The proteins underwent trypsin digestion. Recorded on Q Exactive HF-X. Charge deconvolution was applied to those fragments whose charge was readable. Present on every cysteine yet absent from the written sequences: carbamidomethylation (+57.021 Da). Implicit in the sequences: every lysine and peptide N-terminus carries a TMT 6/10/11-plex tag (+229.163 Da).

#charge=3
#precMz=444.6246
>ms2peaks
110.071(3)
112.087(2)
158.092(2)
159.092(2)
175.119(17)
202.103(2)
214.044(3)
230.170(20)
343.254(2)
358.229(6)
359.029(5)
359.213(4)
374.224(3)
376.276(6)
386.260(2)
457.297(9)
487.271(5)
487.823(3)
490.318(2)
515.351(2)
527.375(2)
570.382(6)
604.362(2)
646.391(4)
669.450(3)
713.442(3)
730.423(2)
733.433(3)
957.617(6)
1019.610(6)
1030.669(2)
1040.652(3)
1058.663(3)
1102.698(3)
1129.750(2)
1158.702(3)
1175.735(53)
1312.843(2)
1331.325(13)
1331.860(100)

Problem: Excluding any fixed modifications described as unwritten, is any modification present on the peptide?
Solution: No, nothing to report.

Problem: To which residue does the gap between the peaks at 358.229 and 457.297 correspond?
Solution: The gap equals 99.068 and corresponds to valine (V), which has a residue mass of 99.068.

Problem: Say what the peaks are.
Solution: 175.119 (y1); 487.823 (y6^2+); 358.229 (b1); 457.297 (b2); 570.382 (b3); 669.450 (b4); 158.092 (y1-NH3); 515.351 (y2-NH3); 646.391 (y3-NH3); 957.617 (y6-NH3); 1331.860 (parent); 112.087 (imm. R-NH3); 230.170 (tag ion)

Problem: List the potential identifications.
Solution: QVIVMKR
Est. probability: 0.99

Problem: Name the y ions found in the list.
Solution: y1 and y6.

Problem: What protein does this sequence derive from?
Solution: NAD(P) transhydrogenase, mitochondrial (NNT, Q13423), residues 1037 to 1043.